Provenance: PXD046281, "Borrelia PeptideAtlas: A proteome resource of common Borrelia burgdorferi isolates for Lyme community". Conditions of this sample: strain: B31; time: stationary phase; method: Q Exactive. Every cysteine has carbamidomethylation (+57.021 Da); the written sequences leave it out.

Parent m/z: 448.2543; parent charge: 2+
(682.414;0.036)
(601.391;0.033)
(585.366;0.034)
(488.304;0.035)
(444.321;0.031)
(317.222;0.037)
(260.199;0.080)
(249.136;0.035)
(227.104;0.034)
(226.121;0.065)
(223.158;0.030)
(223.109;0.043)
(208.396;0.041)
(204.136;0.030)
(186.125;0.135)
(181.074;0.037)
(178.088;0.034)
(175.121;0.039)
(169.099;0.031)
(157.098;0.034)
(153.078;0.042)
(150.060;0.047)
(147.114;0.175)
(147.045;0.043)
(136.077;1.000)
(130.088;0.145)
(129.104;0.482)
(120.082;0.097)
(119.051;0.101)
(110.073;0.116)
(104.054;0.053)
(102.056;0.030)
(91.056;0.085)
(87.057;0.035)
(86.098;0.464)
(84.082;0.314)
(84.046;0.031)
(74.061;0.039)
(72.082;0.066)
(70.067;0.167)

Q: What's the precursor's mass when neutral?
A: A neutral mass of 894.494 Da follows from (m/z − 1.00728) × 2.

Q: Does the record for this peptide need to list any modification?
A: Yes, modified as follows: phosphorylation on T1 and deamidation on N4.

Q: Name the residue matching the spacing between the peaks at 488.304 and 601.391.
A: A residue mass of 113.084, that of leucine or isoleucine (L/I), matches the observed gap of 113.087.

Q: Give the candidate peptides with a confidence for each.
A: T[+79.9663]LIN[+0.9840]ILK
Probability correct: 99%

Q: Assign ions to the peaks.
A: 84.082 -> imm. K-NH3; 86.098 -> imm. L/I; 129.104 -> y1-H2O; 130.088 -> y1-NH3; 147.114 -> y1; 260.199 -> y2; 488.304 -> y4; 601.391 -> y5

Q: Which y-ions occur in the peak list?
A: y1, y2, y4 and y5.